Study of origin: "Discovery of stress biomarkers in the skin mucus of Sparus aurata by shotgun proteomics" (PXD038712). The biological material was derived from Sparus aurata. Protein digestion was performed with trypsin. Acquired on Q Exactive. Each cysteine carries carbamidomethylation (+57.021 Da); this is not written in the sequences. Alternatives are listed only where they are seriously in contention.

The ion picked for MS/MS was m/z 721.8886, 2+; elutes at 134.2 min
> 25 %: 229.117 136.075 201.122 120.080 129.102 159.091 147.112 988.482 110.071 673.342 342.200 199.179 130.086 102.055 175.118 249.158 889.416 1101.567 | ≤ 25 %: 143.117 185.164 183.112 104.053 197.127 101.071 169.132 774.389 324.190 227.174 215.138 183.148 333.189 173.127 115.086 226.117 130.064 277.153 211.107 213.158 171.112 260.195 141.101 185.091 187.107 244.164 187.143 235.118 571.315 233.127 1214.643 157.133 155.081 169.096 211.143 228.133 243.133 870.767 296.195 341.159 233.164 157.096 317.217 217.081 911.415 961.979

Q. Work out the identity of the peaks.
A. 147.112 y(1); 333.189 y(2); 673.342 y(5); 774.389 y(6); 889.416 y(7); 988.482 y(8); 1101.567 y(9); 1214.643 y(10); 229.117 b(2); 342.200 b(3); 129.102 y(1)-H2O; 130.086 y(1)-NH3; 211.107 b(2)-H2O; 324.190 b(3)-H2O; 102.055 a(1); 201.122 a(2); 155.081 int PG; 185.164 int VI-CO; 199.179 int II-CO; 213.158 int VI; 217.081 int DT; 227.174 int II; 341.159 int PGW; 159.091 immonium W

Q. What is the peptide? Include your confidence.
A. EVIIVDTPGWWK (99%)

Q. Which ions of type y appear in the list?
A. y1, y2, y5, y6, y7, y8, y9 and y10.

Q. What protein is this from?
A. AIG1-type G domain-containing protein (A0A671YX72), residues 99 to 110; number of other genes with the same peptide: 2.

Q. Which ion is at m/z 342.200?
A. m/z 342.200 is labelled b(3), which refers to the first 3 residues (EVI), charge 1+.